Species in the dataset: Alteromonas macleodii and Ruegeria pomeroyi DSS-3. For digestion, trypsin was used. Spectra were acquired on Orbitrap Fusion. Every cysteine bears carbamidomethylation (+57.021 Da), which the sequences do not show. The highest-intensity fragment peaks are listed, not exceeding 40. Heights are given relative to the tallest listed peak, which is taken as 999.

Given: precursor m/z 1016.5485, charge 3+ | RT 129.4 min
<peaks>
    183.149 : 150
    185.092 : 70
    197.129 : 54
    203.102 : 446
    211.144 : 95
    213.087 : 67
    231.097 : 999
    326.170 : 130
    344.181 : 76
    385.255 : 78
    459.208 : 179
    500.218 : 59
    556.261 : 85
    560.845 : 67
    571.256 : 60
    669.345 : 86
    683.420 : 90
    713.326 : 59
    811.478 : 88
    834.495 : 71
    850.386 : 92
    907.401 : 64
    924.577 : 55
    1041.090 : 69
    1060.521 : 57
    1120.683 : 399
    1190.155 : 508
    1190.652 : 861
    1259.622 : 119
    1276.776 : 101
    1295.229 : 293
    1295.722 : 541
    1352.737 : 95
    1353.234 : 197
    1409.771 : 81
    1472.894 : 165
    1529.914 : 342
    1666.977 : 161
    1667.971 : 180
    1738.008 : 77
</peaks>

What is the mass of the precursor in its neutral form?
Take the m/z, subtract 1.00728, multiply what remains by 3, and you get 3046.624 Da.

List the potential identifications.
TEIDPLPAMAEAAAHGPVGVPVIQGAGLPLR
Probability correct: 0.99
Next best: none

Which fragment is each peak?
183.149 -> int. PL-CO, 197.129 -> int. PV, 203.102 -> a2, 211.144 -> int. PL, 213.087 -> b2-H2O, 231.097 -> b2, 326.170 -> b3-H2O, 344.181 -> b3, 385.255 -> y3, 459.208 -> b4, 500.218 -> int. PAMAE, 556.261 -> b5, 560.845 -> y11(2+), 571.256 -> int. PAMAEA, 669.345 -> b6, 683.420 -> y7, 811.478 -> y8, 1120.683 -> y11, 1190.155 -> y25(2+), 1190.652 -> y25(2+) iso1, 1276.776 -> y13, 1295.229 -> y27(2+), 1295.722 -> y27(2+) iso1, 1352.737 -> y28(2+), 1353.234 -> y28(2+) iso1, 1472.894 -> y15, 1529.914 -> y16, 1666.977 -> y17, 1667.971 -> y17 iso1, 1738.008 -> y18

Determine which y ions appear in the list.
y3, y7, y8, y11, y13, y15, y16, y17, y18, y25, y27 and y28.